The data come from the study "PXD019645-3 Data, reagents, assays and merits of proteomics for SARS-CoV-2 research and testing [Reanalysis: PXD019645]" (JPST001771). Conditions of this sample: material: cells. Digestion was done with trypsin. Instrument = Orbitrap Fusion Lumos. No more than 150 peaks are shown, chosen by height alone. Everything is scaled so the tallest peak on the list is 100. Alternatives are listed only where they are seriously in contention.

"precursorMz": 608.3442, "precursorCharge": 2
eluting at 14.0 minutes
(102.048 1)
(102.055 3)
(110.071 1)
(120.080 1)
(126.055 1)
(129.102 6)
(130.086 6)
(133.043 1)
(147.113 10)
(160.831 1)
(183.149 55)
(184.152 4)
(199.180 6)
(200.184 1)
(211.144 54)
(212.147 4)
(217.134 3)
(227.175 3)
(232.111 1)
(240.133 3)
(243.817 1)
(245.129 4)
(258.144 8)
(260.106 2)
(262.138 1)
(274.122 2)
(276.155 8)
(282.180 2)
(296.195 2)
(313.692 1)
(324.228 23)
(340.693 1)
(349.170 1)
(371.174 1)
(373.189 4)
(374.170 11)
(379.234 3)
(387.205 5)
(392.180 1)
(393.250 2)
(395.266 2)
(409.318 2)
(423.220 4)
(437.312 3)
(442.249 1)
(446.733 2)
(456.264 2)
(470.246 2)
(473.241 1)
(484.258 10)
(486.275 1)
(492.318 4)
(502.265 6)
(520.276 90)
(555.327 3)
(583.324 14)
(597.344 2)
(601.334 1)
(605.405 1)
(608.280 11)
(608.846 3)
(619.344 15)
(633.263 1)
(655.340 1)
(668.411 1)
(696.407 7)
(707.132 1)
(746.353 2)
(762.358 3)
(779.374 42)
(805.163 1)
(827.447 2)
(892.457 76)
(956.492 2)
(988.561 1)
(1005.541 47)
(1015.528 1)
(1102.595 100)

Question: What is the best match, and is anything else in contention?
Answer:
  IPLLC(cam)VPFEK | 0.99

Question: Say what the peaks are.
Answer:
102.055  Imm-E
120.080  Imm-F
129.102  y1-18
130.086  y1-17
133.043  Imm-C(cam)
147.113  y1
183.149  a2
184.152  a2 isotope
199.180  internal LL-28
200.184  internal LL-28 isotope
211.144  b2
212.147  b2 isotope
217.134  internal PF-28
227.175  internal LL
232.111  internal C(cam)V-28
245.129  internal PF
258.144  y2-18
260.106  internal C(cam)V
274.122  internal LC(cam)
276.155  y2
324.228  b3
373.189  internal LC(cam)V
374.170  internal PFE
387.205  internal LLC(cam)
409.318  a4
423.220  y3
437.312  b4
446.733  y7^2+
470.246  internal LC(cam)VP
473.241  internal VPFE
484.258  internal PLLC(cam)
486.275  internal LLC(cam)V
502.265  y4-18
520.276  y4
583.324  internal PLLC(cam)V
597.344  b5
601.334  y5-18
619.344  y5
668.411  a6
696.407  b6
779.374  y6
892.457  y7
1005.541  y8
1102.595  y9

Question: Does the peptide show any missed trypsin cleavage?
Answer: It has none.